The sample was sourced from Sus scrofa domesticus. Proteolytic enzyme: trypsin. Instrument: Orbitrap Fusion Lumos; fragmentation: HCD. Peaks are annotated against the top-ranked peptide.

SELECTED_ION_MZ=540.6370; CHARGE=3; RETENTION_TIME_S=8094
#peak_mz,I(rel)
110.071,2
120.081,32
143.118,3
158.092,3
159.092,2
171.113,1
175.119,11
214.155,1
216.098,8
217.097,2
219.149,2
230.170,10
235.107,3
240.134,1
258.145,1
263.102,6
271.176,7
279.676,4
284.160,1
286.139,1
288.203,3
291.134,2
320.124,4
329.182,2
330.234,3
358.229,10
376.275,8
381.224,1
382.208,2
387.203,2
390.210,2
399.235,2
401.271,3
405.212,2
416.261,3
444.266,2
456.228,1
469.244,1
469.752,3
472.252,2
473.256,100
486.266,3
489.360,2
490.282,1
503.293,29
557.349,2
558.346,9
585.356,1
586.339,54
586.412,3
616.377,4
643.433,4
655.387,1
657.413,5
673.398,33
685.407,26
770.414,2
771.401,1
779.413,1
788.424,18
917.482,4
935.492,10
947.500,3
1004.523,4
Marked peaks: 175.119 y1, 288.203 y2, 416.261 y3, 503.293 y4, 616.377 y5, 673.398 y6, 788.424 y7, 935.492 y8, 358.229 b1, 473.256 b2, 586.339 b3, 685.407 b4, 947.500 b6, 1004.523 b7, 158.092 y1-NH3, 271.176 y2-NH3, 399.235 y3-NH3, 486.266 y4-NH3, 655.387 y6-H2O, 770.414 y7-H2O, 771.401 y7-NH3, 917.482 y8-H2O, 456.228 b2-NH3, 330.234 a1, 558.346 a3, 657.413 a4, 143.118 internal GI-CO, 171.113 internal GI, 216.098 internal SQ, 235.107 internal FD-CO, 240.134 internal GIS-H2O, 258.145 internal GIS, 263.102 internal FD, 286.139 internal DGI, 320.124 internal FDG, 329.182 internal ISQ, 120.081 Imm-F, 230.170 intact tag
Peptide: [+229.1629]-QDIVFDGISQIR
Chance of being right: 99%
Modifications: a TMT 6/10/11-plex tag on the N-terminus
Molecular formula: C69[13C]4H119N18[15N]O22
Intensity explained: 87%
Cleavages seen: 11 of 11
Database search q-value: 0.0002
Neutral mass: 1618.889 Da
Residues the ladder does not order: none